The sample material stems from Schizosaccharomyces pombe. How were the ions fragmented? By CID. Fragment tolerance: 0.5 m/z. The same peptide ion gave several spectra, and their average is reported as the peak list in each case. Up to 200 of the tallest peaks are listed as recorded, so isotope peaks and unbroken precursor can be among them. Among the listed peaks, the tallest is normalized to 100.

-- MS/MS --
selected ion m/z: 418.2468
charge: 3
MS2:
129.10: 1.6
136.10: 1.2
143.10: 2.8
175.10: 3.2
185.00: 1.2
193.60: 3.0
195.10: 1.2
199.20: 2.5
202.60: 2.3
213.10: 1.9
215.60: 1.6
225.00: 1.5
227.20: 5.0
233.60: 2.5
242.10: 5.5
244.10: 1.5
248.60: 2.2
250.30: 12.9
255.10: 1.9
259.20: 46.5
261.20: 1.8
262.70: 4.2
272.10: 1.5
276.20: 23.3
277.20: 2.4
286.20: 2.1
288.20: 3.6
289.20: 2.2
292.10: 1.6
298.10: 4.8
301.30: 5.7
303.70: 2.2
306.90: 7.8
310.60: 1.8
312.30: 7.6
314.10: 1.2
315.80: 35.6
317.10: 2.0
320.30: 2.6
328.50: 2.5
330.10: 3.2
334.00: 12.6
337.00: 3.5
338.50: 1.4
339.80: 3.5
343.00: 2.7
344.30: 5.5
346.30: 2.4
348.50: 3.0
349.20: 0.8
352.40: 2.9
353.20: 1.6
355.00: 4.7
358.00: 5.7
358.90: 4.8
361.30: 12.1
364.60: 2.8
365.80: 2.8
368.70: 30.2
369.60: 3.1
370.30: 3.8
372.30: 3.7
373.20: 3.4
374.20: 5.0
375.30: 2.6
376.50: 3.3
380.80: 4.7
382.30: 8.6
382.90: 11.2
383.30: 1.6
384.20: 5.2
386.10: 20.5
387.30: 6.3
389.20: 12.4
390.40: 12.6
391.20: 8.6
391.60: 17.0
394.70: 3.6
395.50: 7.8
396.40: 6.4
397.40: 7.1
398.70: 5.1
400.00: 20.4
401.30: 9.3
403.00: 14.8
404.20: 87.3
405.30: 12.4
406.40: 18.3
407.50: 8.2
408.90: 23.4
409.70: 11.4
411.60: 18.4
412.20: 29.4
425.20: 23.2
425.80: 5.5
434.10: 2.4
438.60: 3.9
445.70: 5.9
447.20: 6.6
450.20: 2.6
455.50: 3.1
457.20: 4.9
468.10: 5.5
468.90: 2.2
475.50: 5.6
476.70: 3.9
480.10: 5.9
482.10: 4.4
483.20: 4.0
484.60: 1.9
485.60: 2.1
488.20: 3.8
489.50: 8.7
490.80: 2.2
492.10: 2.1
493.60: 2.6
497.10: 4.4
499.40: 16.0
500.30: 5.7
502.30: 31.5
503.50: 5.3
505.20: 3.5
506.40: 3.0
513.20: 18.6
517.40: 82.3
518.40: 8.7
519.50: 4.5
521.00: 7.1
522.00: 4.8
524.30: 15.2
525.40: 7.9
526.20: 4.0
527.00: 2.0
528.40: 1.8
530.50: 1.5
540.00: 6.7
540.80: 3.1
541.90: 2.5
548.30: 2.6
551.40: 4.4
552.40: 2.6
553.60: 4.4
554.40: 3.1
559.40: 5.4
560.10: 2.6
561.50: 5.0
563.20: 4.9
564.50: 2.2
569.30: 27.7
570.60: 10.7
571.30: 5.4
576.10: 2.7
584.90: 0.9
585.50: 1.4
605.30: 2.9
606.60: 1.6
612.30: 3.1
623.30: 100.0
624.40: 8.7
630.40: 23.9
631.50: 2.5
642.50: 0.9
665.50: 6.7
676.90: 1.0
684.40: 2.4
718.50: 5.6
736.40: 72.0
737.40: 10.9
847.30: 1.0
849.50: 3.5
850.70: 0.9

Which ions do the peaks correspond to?
y1 +R at 175.10, y2 +T at 276.20, y3 +Q at 404.20, y4 +I at 517.40, y4^2 at 259.20, y5 +I at 630.40, y5^2 at 315.80, y10^2 at 570.60, b5 at 524.30, b6 +V at 623.30, b7 +I at 736.40, b7^2 at 368.70, b8 +I at 849.50, b8^2 at 425.20, b9^2 +Q at 489.50, parent-H2O^3 at 412.20, y3+i at 405.30, y4+i at 518.40, b6+i at 624.40, y5+i at 631.50, b7+i at 737.40

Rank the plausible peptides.
LPDTPVIIQTR
Est. probability: 99%